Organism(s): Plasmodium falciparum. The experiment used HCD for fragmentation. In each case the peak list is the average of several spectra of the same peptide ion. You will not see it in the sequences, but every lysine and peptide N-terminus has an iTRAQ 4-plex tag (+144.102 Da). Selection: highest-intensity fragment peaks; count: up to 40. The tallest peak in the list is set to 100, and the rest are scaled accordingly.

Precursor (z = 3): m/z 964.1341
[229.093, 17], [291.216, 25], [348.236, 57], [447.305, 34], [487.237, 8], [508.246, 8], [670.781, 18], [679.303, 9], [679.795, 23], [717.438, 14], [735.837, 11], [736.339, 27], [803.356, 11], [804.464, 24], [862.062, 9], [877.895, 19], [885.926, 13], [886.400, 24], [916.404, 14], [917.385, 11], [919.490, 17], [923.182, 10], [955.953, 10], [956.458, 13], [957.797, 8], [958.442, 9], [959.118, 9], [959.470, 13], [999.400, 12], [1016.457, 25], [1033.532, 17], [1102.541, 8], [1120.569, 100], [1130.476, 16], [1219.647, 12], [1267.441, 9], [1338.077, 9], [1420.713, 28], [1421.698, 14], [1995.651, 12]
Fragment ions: internal-NN = 229.093; y(1) = 291.216; y(2) = 348.236; y(3) = 447.305; b(3) = 487.237; y(6) = 717.438; y(7) = 804.464; b(7) = 916.404; y(8) = 919.490; precursor-NH3 3+ = 958.442; y(9) = 1033.532; y(10)-H2O = 1102.541; y(10) = 1120.569; y(11) = 1219.647; y(13) = 1420.713; y(13) M+1 = 1421.698
ID: NNNSNNNVNNNISNVSNDSGNVVGK
Posterior probability: 99%
Modifications: only the fixed ones
Matched intensity: 55%
Bond coverage: 12 of 24
Residues the ladder does not order: N1-N3, S4-N7, V8-I12, S13-N14, G20-V22